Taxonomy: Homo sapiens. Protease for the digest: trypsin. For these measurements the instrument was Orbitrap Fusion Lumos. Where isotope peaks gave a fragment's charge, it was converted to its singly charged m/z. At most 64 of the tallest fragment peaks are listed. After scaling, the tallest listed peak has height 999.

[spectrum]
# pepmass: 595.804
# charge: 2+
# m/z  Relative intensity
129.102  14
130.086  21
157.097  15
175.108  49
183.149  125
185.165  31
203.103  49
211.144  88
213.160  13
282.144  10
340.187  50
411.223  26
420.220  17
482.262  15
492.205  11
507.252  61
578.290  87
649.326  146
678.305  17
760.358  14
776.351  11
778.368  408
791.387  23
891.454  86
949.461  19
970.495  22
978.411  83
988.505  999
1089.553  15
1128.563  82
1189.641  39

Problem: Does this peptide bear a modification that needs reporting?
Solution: No, none.

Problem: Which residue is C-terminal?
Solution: That is arginine (R).

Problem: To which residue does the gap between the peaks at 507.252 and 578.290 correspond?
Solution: Measured gap 71.038 versus residue mass 71.037: a match to alanine (A).

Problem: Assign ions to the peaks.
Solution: 420.220 [y4] | 507.252 [y5] | 578.290 [y6] | 649.326 [y7] | 778.368 [y8] | 891.454 [y9] | 988.505 [y10] | 1089.553 [y11] | 203.103 [b2] | 760.358 [y8-H2O] | 970.495 [y10-H2O] | 282.144 [b3-H2O] | 175.108 [a2] | 183.149 [int. PI-CO] | 211.144 [int. PI] | 340.187 [int. PIE] | 411.223 [int. PIEA] | 482.262 [int. PIEAA]

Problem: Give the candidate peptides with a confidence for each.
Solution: TTPIEAASSGTR, probability 99%